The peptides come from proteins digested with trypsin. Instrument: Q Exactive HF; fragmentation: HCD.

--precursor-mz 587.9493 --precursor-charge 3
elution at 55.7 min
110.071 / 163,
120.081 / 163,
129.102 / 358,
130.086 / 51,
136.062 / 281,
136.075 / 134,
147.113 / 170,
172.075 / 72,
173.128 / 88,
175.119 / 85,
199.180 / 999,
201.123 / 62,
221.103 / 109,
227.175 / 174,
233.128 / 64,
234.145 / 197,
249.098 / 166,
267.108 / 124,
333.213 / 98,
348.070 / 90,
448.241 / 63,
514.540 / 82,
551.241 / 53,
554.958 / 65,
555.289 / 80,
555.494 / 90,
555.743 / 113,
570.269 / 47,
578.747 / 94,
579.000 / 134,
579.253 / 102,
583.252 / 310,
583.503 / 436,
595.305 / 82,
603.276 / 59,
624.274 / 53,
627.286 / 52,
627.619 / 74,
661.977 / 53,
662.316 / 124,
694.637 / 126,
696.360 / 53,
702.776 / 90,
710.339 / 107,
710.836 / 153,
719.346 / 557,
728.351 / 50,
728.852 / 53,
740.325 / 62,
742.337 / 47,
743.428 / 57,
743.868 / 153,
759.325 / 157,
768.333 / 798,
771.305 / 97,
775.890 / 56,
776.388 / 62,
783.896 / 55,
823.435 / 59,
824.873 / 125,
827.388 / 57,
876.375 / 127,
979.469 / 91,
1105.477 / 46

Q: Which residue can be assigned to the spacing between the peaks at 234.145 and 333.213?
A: Observed 99.068, residue mass 99.068, matched to valine (V).

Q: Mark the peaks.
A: 199.18 is a_2 | 768.33 is y_14(2+) | 719.35 is y_14-98(2+) | 129.10 is y_1-18 | 234.15 is y_2 | 227.18 is b_2 | 147.11 is y_1 | 120.08 is immonium F | 759.33 is y_14-18(2+) | 824.87 is y_15(2+) | 333.21 is y_3 | 979.47 is y_9-98 | 173.13 is int VT-28 | 595.31 is y_5 | 555.29 is p-98(3+) | 448.24 is y_4 | 201.12 is int VT | 776.39 is y_15-98(2+) isotope | 603.28 is y_10(2+) | 775.89 is y_15-98(2+) | 696.36 is y_6 | 130.09 is y_1-17

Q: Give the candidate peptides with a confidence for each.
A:
- LIGSGEKDS[Phospho]VTFDVSK (confidence 0.95)

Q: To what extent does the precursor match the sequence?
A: The calculated m/z equals 587.9484; accordingly, the error equals +1.5 ppm.